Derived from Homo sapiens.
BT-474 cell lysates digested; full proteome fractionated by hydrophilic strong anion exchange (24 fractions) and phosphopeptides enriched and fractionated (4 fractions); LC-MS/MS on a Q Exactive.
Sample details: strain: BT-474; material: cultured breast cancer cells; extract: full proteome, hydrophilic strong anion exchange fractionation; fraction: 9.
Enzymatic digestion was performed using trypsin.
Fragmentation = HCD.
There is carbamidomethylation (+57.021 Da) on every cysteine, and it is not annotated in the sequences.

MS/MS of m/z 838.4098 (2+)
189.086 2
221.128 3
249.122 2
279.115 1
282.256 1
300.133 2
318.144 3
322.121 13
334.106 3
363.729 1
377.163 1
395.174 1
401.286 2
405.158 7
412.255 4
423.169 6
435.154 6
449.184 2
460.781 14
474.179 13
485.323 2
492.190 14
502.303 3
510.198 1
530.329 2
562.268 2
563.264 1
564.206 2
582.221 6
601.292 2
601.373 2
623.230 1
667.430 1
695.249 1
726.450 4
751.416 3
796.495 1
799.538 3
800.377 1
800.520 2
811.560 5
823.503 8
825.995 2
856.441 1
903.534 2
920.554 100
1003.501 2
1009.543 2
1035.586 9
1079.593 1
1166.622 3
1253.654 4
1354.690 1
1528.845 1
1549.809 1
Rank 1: [+43.0058]-MFTSMDPPPVELIR
ID confidence: near certain
Other contenders: none found
PTMs: carbamylation on the N-terminus; Formula: C74H118N18O22S2; Calculated monoisotopic mass: 1674.8109 Da; Intensity explained: 74%; Source protein: Negative elongation factor C/D (NELFCD, Q8IXH7); Organism: Homo sapiens; Residues the ladder does not order: M1-F2, P9-V10, L12-R14
Explained peaks: {"int(TS)": 189.09, "int(FT-CO)": 221.13, "int(FT)": 249.12, "b2": 322.12, "int(SMD)": 334.11, "a3": 395.17, "y3": 401.29, "b3-H2O": 405.16, "y7++": 412.26, "b3": 423.17, "int(TSMD)": 435.15, "y8++": 460.78, "b4-H2O": 492.19, "b4": 510.20, "y4": 530.33, "b5-H2O": 623.23, "y6": 726.45, "y7": 823.50, "y8-NH3": 903.53, "y8": 920.55, "y9": 1035.59, "y10": 1166.62, "y11": 1253.65, "y12": 1354.69}